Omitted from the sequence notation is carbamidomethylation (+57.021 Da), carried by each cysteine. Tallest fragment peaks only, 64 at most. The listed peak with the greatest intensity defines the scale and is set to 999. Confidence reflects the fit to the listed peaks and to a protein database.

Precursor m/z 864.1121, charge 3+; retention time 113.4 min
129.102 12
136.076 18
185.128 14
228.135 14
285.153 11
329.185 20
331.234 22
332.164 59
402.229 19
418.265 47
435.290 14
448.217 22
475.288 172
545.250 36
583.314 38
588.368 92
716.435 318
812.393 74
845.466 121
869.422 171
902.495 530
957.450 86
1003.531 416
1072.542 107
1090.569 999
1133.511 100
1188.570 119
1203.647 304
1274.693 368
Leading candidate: LAM(+15.99)VSFFGYGVQALSTGEGALGSLAK - 99%
Chemical formula: C117H184N28O36S; Theoretical neutral mass: 2589.3149 Da; Matched intensity: 90%; Cleavages seen: 16 of 25; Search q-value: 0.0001; Taxon: Chlamydomonas reinhardtii; Precursor neutral mass: 2589.314 Da; Stretches of unproven order: L1-A2, V4-F7, Y9-V11, G19-A20, L24-K26
Peaks accounted for: y12+ = 1090.57 | y10+ = 902.50 | y11+ = 1003.53 | y14+ = 1274.69 | y8+ = 716.44 | y13+ = 1203.65 | y5+ = 475.29 | b8+ = 869.42 | y9+ = 845.47 | b11+ = 1188.57 | y6+ = 588.37 | b7+ = 812.39 | b3+ = 332.16 | y4+ = 418.27 | internal YGVQ = 448.22 | y3+ = 331.23 | Y immonium = 136.08 | internal VQ = 228.14 | b2+ = 185.13 | y1-H2O+ = 129.10 | internal GVQ = 285.15

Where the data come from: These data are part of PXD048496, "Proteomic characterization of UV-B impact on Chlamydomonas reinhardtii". Organism of origin: Chlamydomonas reinhardtii. The sample: material: cells, membrane-enriched pellet; treatment: UV-B; time: 16 h; medium: High Salt Medium. The protein sample was treated with trypsin for digestion. The mass spectrometer used for acquisition was Q Exactive HF.